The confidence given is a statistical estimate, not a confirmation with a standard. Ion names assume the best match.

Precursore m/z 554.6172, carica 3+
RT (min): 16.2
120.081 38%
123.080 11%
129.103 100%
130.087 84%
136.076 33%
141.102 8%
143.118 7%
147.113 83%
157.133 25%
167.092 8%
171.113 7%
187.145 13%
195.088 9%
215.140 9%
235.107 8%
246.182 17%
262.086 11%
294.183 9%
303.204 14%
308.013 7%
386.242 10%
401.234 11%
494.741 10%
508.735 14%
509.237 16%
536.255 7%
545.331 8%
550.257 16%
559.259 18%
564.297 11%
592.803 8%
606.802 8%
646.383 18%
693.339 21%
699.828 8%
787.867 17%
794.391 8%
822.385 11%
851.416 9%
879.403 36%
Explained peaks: 129.103 is y1-H2O+ | 130.087 is y1-NH3+ | 136.076 is imm(Y) | 147.113 is y1+ | 167.092 is int GH-CO | 187.145 is int TL-CO | 195.088 is int GH | 215.140 is int TL | 246.182 is y2+ | 303.204 is y3+ | 401.234 is b3+ | 508.735 is b8++ | 509.237 is b8++ isotope | 545.331 is y5+ | 550.257 is b9-H2O++ | 559.259 is b9++ | 564.297 is b4+ | 606.802 is b10-H2O++ | 646.383 is y6+ | 693.339 is b5+ | 699.828 is b12-H2O++ | 794.391 is a6+ | 822.385 is b6+ | 851.416 is a7+ | 879.403 is b7+
Peptide candidates:
* RMLYEEGHTLEGVK	99%
Molecular formula: C72H116N20O23S | Error: +3.3 ppm | Matched intensity: 76% | Bonds covered: 10 of 13 | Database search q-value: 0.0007 | Source protein: Transcriptional regulator, MerR family (NITMOv2_4462, A0A0K2GIS1) | Measured neutral mass: 1660.830 Da | Order taken from the database: R1-L3, L10-E11

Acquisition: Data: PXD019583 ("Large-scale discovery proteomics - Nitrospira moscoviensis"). Derived from Nitrospira moscoviensis. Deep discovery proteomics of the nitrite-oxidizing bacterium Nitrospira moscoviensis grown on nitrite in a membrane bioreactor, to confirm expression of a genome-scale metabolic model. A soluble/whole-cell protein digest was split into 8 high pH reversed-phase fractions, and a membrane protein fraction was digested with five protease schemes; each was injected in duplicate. The sample was digested using trypsin. The mass spectrometer used for acquisition was Q Exactive.